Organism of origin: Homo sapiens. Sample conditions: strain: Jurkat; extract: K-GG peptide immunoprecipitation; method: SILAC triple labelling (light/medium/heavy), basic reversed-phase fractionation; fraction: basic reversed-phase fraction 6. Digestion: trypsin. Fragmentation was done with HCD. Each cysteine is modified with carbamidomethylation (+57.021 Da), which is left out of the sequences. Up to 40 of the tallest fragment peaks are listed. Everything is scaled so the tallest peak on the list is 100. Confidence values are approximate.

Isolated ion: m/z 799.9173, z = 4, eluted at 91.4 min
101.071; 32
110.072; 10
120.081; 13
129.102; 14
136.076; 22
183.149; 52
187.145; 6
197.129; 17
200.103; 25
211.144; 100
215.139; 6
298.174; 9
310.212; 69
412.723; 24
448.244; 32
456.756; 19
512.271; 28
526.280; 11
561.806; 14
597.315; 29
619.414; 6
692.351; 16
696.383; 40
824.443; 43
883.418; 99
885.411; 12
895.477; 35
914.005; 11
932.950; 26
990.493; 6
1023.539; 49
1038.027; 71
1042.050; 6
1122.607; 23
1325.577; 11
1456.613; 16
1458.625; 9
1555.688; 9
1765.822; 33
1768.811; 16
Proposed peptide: GAFHLAVQAQVPIVPIVMSSYQDFYCKK - 90%
Modified residues: only the fixed ones | Formula: C148H226N36O39S2 | Organism: Homo sapiens
Fragment annotation: 101.071 (a2), 110.072 (immonium H), 120.081 (immonium F), 129.102 (y1-H2O), 136.076 (immonium Y), 183.149 (internal PI-CO), 197.129 (internal VP), 200.103 (y4^3), 211.144 (internal PI), 310.212 (internal VPI), 412.723 (b8^2), 448.244 (b9^2), 512.271 (b10^2), 526.280 (b5), 561.806 (b11^2), 597.315 (b6), 619.414 (internal PIVPIV), 692.351 (y17^3), 696.383 (b7), 824.443 (b8), 883.418 (y14^2), 895.477 (b9), 932.950 (y15^2), 1023.539 (b10), 1038.027 (y17^2), 1122.607 (b11), 1325.577 (y10), 1456.613 (y11), 1555.688 (y12), 1765.822 (y14)